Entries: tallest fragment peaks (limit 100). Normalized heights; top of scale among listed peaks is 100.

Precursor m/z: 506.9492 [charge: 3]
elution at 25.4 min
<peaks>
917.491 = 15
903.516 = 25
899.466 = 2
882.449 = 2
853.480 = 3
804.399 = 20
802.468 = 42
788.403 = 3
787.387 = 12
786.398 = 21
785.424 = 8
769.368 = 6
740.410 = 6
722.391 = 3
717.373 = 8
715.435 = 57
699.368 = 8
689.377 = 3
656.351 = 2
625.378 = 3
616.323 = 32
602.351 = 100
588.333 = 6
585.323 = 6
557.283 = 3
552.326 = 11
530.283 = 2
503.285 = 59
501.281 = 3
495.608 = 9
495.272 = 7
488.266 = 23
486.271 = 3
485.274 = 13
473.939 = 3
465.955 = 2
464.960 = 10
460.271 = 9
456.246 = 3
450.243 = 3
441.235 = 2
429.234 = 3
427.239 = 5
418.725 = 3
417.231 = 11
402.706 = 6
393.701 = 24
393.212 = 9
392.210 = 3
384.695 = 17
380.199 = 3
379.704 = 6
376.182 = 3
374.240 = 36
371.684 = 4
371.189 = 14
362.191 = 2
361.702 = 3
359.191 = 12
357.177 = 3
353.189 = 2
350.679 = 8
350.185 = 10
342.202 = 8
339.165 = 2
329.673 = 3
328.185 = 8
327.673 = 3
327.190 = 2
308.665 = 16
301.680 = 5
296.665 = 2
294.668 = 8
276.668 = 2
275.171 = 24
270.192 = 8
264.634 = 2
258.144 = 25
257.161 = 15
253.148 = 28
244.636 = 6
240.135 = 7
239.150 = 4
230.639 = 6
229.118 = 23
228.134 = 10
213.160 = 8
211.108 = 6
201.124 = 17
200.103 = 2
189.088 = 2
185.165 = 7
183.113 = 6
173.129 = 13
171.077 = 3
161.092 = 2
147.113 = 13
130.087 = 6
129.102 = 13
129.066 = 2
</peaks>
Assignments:
147.113  y(1)
275.171  y(2)
374.240  y(3)
503.285  y(4)
602.351  y(5)
301.680  y(5)++
715.435  y(6)
802.468  y(7)
903.516  y(8)
270.192  b(2)
417.231  b(3)
488.266  b(4)
244.636  b(4)++
616.323  b(5)
308.665  b(5)++
717.373  b(6)
359.191  b(6)++
804.399  b(7)
402.706  b(7)++
917.491  b(8)
129.102  y(1)-H2O
130.087  y(1)-NH3
257.161  y(2)-H2O
258.144  y(2)-NH3
485.274  y(4)-H2O
585.323  y(5)-NH3
552.326  b(5)-CH4SO
699.368  b(6)-H2O
350.185  b(6)-H2O++
350.679  b(6)-NH3++
740.410  b(7)-CH4SO
786.398  b(7)-H2O
393.701  b(7)-H2O++
450.243  b(8)-H2O++
460.271  a(4)
588.333  a(5)
689.377  a(6)
161.092  internal TS-CO
171.077  internal TS-H2O
173.129  internal SL-CO
183.113  internal SL-H2O
185.165  internal LV-CO
189.088  internal TS
200.103  internal AQ
201.124  internal SL
211.108  internal VE-H2O
213.160  internal LV
228.134  internal VQ
229.118  internal VE
328.185  internal VEV
339.165  internal EVQ-H2O
342.202  internal LVE
357.177  internal EVQ
429.234  internal SLVE
456.246  internal VEVQ
Leading candidate: LRM[+15.9949]AQTSLVEVQK
Confidence: very high, 99%
Formula: C64H115N19O21S
Theoretical neutral mass: 1517.8236 Da
Explained intensity: 78%
Organism: Homo sapiens
Order taken from the database: L1-R2

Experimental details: The sample under study is from Homo sapiens. The proteins were cleaved with trypsin. Fragmentation mode: HCD.